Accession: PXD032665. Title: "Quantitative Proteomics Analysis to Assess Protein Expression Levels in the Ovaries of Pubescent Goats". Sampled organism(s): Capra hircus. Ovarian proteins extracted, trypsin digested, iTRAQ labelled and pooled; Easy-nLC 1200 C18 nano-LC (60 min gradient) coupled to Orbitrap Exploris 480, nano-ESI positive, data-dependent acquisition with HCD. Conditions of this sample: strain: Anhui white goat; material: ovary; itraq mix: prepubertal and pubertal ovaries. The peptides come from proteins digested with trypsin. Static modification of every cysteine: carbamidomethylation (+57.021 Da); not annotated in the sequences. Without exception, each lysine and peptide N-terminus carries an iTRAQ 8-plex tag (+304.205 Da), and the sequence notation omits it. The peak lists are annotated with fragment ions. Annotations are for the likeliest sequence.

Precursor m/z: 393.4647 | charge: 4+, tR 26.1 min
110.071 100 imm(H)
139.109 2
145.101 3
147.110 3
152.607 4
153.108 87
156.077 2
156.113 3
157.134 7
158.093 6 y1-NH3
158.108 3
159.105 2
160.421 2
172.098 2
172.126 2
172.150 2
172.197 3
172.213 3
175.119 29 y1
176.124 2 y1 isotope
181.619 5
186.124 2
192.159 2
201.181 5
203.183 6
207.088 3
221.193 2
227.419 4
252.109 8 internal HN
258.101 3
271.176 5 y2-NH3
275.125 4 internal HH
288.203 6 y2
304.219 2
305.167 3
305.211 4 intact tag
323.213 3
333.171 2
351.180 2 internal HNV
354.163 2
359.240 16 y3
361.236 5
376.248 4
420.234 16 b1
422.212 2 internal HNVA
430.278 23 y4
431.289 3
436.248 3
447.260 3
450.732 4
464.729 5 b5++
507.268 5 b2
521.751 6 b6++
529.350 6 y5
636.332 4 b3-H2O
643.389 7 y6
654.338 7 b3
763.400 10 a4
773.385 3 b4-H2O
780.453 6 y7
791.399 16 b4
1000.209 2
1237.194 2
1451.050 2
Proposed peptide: DSFHHNVAALR
Match confidence: high, 99%
Modified residues: only the fixed ones; Bond coverage: 10 of 10; Measured neutral mass: 1569.830 Da; Residues the ladder does not order: none